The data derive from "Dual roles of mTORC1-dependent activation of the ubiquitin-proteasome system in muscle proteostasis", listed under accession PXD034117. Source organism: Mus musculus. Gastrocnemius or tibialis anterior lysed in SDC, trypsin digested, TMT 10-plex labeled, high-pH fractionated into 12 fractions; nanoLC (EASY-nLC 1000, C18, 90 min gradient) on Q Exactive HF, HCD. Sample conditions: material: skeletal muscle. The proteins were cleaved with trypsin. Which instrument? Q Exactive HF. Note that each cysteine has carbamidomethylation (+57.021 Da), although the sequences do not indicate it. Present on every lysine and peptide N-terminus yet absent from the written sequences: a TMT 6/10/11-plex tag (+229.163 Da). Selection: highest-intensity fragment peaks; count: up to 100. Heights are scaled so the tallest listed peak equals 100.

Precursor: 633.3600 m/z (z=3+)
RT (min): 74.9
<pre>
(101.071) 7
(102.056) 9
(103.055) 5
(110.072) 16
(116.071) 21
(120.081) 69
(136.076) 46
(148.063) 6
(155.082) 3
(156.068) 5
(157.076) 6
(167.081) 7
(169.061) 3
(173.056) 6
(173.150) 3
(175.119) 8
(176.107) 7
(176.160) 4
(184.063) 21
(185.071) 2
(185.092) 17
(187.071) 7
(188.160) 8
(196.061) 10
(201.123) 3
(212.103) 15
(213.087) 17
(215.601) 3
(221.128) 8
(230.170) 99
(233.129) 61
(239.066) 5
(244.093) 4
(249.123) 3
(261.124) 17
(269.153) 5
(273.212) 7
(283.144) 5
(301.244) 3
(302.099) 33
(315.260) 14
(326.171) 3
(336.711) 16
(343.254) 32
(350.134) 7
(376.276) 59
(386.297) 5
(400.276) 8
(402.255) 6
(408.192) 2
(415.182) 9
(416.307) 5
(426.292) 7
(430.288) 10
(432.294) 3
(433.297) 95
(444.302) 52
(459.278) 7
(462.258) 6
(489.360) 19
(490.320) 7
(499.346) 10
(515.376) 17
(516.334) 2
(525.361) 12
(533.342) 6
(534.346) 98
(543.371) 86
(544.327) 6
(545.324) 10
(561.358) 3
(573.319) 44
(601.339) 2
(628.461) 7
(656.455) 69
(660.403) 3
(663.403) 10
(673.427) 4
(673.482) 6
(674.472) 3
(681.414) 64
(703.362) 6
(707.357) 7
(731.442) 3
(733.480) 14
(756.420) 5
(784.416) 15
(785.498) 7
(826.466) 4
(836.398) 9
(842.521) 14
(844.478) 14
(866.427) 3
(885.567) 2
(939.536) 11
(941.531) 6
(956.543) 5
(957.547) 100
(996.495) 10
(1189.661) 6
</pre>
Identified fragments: {"376.276": "y1 +K", "433.297": "y2 +G", "534.346": "y3 +T", "681.414": "y4 +F", "844.478": "y5 +Y", "941.531": "y6 +P", "343.254": "b1 +L", "444.302": "b2 +T", "543.371": "b3 +V", "656.455": "b4 +L", "785.498": "b5 +E", "842.521": "b6 +G", "957.547": "b7 +D", "516.334": "y3-H2O", "663.403": "y4-H2O", "826.466": "y5-H2O", "426.292": "b2-H2O", "525.361": "b3-H2O", "939.536": "b7-H2O", "315.260": "a1", "416.307": "a2", "515.376": "a3", "628.461": "a4", "169.061": "internal-EG-H2O", "173.056": "internal-GD", "185.092": "internal-DP-CO", "187.071": "internal-EG", "201.123": "internal-TV", "213.087": "internal-DP", "221.128": "internal-FT-CO", "233.129": "internal-PY-CO", "249.123": "internal-FT", "261.124": "internal-PY", "302.099": "internal-EGD", "408.192": "internal-PYF", "415.182": "internal-LEGD", "102.056": "imm. E", "120.081": "imm. F", "136.076": "imm. Y", "230.170": "cleaved tag"}
Likeliest peptide: LTVLEGDPYFTGK, very high, 99%
Molecular formula: C83[13C]8H142N16[15N]2O25 | Theoretical neutral mass: 1897.0603 Da | Precursor error: -1.1 ppm | Explained intensity: 72% | Backbone bonds with an ion: 12 of 12 | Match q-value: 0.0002 | Taxon: Mus musculus | Order not fixed by the main ion series: none
Probable second peptide in the scan: FSNEEIAM[+15.9949]ATVTALR, charge 3, m/z 633.34; its peaks: y1 175.119, y6 660.403, b4 707.357, y7 731.442, b5 836.398